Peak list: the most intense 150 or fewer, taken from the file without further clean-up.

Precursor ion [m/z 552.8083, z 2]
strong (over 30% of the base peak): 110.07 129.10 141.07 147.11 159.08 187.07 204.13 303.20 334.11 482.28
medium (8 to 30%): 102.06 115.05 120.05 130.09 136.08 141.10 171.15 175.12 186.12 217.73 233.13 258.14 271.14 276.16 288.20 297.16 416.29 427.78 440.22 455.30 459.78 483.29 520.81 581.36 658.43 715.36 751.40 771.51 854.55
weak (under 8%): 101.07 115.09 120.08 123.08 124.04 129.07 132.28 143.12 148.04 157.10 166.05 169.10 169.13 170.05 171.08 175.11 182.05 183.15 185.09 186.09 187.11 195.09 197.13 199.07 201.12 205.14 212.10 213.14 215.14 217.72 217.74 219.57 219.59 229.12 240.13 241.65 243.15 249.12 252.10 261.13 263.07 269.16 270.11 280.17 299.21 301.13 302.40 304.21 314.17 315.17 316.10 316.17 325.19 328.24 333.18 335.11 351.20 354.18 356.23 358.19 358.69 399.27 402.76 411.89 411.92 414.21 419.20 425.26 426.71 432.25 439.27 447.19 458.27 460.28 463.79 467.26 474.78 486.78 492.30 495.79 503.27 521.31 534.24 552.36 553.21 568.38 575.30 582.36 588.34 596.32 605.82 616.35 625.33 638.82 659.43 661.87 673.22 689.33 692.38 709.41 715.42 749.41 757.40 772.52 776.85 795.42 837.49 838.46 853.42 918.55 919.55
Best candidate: GEM[+15.9949]LK[+114.0429]IVGK
Match confidence: 99%
Alternatives: none
Modifications: oxidation on M3 and a diglycine remnant of ubiquitin on K5; Formula: C47H85N13O15S; Calculated mass: 1103.6009 Da; Precursor error: +1.1 ppm; Matched intensity: 47%; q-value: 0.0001; Source protein: Melanoma-associated antigen B2 (MAGEB2, O15479); Precursor neutral mass: 1103.602 Da
Fragment matches:
102.06 → immonium E
129.10 → y(1)-H2O
130.09 → y(1)-NH3
147.11 → y(1)
159.08 → a(2)
186.12 → y(2)-H2O
187.07 → b(2)
187.11 → y(2)-NH3
204.13 → y(2)
205.14 → y(2) 13C
270.11 → b(3)-CH4SO
303.20 → y(3)
304.21 → y(3) 13C
316.10 → b(3)-H2O
334.11 → b(3)
335.11 → b(3) 13C
416.29 → y(4)
419.20 → a(4)
427.78 → y(7)-CH4SO²⁺
447.19 → b(4)
455.30 → int. K[+114.0429]IV
459.78 → y(7)²⁺
460.28 → y(7)²⁺ 13C
503.27 → int. M[+15.9949]LK[+114.0429]
520.81 → parent-CH4SO²⁺
521.31 → parent-CH4SO²⁺ 13C
568.38 → int. LK[+114.0429]IV
616.35 → int. M[+15.9949]LK[+114.0429]I
625.33 → b(5)-CH4SO
658.43 → y(5)
659.43 → y(5) 13C
689.33 → b(5)
771.51 → y(6)
772.52 → y(6) 13C
837.49 → b(7)-CH4SO
854.55 → y(7)-CH4SO
918.55 → y(7)
919.55 → y(7) 13C

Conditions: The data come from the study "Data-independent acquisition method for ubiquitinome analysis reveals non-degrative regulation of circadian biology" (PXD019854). Organism: Homo sapiens. The sample: strain: U2OS; material: cells; treatment: MG132 (proteasome inhibitor); dose: 10 µM; time: 4 h; medium: DMEM with 10% fetal bovine serum; extract: diGly (K-ε-GG) antibody enrichment; fraction: pool P1. Cleaved with trypsin. Mass spectrometer Q Exactive, fragmentation HCD.